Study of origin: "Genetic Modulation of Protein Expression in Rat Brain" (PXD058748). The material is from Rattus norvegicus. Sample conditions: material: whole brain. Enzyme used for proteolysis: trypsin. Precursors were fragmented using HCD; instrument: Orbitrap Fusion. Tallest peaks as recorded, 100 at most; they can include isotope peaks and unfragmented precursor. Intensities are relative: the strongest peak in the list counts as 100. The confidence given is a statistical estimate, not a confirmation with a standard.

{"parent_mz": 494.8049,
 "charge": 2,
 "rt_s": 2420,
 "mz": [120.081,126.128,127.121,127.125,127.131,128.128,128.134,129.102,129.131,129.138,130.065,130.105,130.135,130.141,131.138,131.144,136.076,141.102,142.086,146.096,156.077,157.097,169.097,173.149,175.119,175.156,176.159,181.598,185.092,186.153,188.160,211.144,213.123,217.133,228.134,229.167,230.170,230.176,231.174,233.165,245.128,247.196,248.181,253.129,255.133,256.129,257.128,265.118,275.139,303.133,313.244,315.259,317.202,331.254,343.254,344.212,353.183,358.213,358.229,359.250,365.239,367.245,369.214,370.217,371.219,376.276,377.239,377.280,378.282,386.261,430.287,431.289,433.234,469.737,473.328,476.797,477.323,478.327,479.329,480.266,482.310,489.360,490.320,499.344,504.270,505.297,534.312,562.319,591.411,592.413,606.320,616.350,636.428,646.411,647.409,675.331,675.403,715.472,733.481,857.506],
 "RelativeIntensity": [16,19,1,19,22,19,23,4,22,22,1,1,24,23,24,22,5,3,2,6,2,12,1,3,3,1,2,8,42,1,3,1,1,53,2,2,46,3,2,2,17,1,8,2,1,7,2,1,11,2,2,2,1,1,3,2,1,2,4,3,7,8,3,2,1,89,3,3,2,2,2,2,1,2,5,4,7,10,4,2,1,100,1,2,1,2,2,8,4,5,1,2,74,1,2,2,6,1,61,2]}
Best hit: [Acetyl]-AAAPFLK[TMT6plex] - 95%
Chemical formula: C45[13C]4H78N9[15N]O11 | Precursor mass error: -0.4 ppm | Share of listed intensity explained: 80% | Bonds covered: 5 of 6 | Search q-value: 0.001 | Protein match: Alpha-mannosidase 2C1 (Man2c1, P21139) | Position in protein: 2-8 | Taxon: Rattus norvegicus | Order taken from the database: A1-A2
Identified fragments: y2 = 489.360, y1 = 376.276, y3 = 636.428, y4 = 733.481, int. PF-CO = 217.133, intact tag = 230.170, b2 = 185.092, tag reporter = 130.135, tag reporter = 131.138, tag reporter = 128.134, tag reporter = 130.141, tag reporter = 129.138, tag reporter = 127.131, tag reporter = 131.144, tag reporter = 129.131, tag reporter = 128.128, tag reporter = 126.128, tag reporter = 127.125, int. PF = 245.128, imm(F) = 120.081, a2 = 157.097, y4^2 = 367.245, b3 = 256.129, y1 isotope = 377.280, int. AP-CO = 141.102, y1-NH3 = 359.250, intact tag isotope = 231.174, a3 = 228.134, int. PFL = 358.213, b4 = 353.183, int. AP = 169.097, tag reporter = 127.121, y4-H2O = 715.472